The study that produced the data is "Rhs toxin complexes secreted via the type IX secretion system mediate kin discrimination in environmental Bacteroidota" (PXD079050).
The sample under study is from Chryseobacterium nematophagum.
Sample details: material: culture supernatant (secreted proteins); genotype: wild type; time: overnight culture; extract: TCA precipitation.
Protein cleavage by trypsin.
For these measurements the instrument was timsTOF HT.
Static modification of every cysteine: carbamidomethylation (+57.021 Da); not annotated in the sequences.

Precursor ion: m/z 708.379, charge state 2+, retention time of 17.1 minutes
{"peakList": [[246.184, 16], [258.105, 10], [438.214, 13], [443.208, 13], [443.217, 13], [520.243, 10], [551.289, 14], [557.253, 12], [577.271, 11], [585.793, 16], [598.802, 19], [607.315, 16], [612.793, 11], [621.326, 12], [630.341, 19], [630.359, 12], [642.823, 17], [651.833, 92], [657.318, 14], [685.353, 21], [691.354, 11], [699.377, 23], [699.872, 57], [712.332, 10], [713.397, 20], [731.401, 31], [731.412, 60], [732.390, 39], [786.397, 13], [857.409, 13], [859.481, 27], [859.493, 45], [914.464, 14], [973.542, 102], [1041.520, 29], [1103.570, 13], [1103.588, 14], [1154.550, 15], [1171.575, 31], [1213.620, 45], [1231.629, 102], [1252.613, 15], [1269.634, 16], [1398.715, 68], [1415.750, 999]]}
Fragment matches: 246.184 = y2; 630.359 = y5; 731.401 = y6; 859.493 = y7; 973.542 = y8; 1231.629 = y10; 651.833 = y11++; 443.217 = b4; 557.253 = b5; 685.353 = b6; 786.397 = b7; 914.464 = b8; 585.793 = b10++; 1269.634 = b11; 713.397 = y6-H2O; 1213.620 = y10-H2O; 607.315 = y10-H2O++; 642.823 = y11-H2O++; 577.271 = b10-NH3++; 1252.613 = b11-NH3; 699.377 = parent-H2O++; 699.872 = parent-NH3++; 1415.750 = parent
Best candidate: LAEQ(+0.98)NKTQQQVK (prob. 0.98)
Formula: C59H102N18O22
Calculated monoisotopic mass: 1414.7416 Da
Neutral mass: 1414.743 Da
Order not fixed by the main ion series: E3-Q4